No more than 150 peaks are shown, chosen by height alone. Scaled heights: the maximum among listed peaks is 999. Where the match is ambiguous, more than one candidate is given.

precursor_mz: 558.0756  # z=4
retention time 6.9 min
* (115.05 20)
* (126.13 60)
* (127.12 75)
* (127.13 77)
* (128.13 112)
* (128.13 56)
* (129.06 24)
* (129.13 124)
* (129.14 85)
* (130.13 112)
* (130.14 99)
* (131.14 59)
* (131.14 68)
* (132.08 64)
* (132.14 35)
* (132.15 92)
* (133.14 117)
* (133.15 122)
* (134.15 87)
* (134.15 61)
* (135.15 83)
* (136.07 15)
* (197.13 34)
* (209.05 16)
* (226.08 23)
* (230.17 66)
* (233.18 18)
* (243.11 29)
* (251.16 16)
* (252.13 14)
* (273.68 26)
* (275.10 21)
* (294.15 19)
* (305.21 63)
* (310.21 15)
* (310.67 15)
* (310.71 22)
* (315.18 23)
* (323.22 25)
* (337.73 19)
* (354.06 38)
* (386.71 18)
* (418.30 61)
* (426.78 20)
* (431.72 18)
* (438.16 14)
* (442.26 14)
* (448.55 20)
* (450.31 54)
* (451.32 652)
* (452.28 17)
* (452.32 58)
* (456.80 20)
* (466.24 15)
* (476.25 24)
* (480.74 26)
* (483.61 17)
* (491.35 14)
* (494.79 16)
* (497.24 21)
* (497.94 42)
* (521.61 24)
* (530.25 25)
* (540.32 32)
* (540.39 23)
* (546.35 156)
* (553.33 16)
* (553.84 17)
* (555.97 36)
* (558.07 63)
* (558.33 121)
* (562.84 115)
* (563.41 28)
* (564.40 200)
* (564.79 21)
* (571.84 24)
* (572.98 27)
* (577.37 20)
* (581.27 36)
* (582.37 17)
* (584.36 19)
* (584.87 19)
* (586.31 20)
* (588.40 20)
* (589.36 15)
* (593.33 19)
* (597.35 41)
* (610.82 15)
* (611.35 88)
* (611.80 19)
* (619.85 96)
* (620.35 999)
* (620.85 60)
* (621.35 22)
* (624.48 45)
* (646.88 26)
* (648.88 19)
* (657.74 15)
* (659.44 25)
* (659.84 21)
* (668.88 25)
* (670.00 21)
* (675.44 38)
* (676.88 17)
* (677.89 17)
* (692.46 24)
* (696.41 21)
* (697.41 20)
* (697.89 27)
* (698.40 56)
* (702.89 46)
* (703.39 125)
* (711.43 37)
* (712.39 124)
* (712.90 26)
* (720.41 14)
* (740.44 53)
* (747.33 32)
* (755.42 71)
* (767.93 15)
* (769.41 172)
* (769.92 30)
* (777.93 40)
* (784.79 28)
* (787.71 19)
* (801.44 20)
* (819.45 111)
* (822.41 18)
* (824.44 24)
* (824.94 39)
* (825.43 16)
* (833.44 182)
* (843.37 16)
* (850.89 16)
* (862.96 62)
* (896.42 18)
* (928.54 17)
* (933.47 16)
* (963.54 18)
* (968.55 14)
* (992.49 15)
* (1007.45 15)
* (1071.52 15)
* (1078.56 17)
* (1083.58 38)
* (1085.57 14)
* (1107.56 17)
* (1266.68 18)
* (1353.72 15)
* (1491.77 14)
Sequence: (+304.21)-IQIPRPDDPSNQIK(+304.21) (confidence 0.99)
Modified residues: a TMTpro tag on the N-terminus and a TMTpro tag on K14; Mass error: -1.8 ppm; Intensity explained: 66%; Backbone bonds with an ion: 12 of 13; Protein: Vigilin (HDLBP, Q00341); Location: 184-197; Taxon: Homo sapiens; Precursor neutral mass: 2228.273 Da; Order not fixed by the main ion series: P4-R5
Marked peaks: 451.32 [y1], 564.40 [y2], 692.46 [y3], 610.82 [y8^2+], 418.30 [b1], 546.35 [b2], 659.44 [b3], 456.80 [b5^2+], 562.84 [b7^2+], 620.35 [b8^2+], 668.88 [b9^2+], 712.39 [b10^2+], 769.41 [b11^2+], 833.44 [b12^2+], 675.44 [y3-17], 553.84 [b7-18^2+], 611.35 [b8-18^2+], 703.39 [b10-18^2+], 824.44 [b12-18^2+], 558.07 [p^4+], 243.11 [int NQ], 581.27 [int PRPDD], 305.21 [tag ion], 126.13 [reporter], 127.12 [reporter], 127.13 [reporter], 128.13 [reporter], 128.13 [reporter], 129.13 [reporter], 129.14 [reporter], 130.13 [reporter], 130.14 [reporter], 131.14 [reporter], 131.14 [reporter], 132.14 [reporter], 132.15 [reporter], 133.14 [reporter], 133.15 [reporter], 134.15 [reporter], 134.15 [reporter], 135.15 [reporter], 452.32 [y1 isotope], 558.33 [p^4+ isotope], 620.85 [b8^2+ isotope], 621.35 [b8^2+ 2nd isotope], 712.90 [b10^2+ isotope], 769.92 [b11^2+ isotope], 824.94 [b12-18^2+ isotope]

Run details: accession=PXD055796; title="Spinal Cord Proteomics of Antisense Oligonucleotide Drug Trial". The origin of the sample is Homo sapiens. Cleaved with trypsin. Acquired on Orbitrap Astral with HCD.